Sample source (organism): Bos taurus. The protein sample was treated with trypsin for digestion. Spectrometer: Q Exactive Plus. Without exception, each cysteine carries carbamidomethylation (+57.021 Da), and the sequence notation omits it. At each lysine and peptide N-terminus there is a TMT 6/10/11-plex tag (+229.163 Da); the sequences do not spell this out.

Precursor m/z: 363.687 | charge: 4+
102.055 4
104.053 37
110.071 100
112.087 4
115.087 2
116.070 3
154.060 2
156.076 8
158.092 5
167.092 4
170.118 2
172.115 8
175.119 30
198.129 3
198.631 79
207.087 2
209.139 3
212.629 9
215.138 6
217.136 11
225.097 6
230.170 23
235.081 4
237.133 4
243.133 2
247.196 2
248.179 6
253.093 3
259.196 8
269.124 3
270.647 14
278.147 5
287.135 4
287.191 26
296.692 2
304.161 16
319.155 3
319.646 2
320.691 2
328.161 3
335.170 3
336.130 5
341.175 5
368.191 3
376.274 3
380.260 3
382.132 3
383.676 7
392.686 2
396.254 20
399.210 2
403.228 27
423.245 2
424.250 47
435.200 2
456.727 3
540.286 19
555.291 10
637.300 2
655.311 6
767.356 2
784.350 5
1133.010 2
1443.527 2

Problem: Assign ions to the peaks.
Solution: 175.119 is y1, 304.161 is y2, 403.228 is y3, 540.286 is y4, 270.647 is y4^2, 655.311 is y5, 328.161 is y5^2, 784.350 is y6, 392.686 is y6^2, 287.191 is b1, 424.250 is b2, 212.629 is b2^2, 555.291 is b3, 278.147 is b3^2, 399.210 is b5^2, 456.727 is b6^2, 158.092 is y1-NH3, 287.135 is y2-NH3, 637.300 is y5-H2O, 319.155 is y5-H2O^2, 319.646 is y5-NH3^2, 383.676 is y6-H2O^2, 259.196 is a1, 396.254 is a2, 209.139 is internal HV-CO, 215.138 is internal LE-CO, 225.097 is internal N(deam)H-CO, 237.133 is internal HV, 243.133 is internal LE, 253.093 is internal N(deam)H, 382.132 is internal EN(deam)H, 102.055 is imm. E, 104.053 is imm. M, 110.071 is imm. H, 112.087 is imm. R-NH3, 230.170 is intact tag

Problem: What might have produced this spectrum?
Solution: GHMLEN(deam)HVER
Certainty: secure
Also possible: none in contention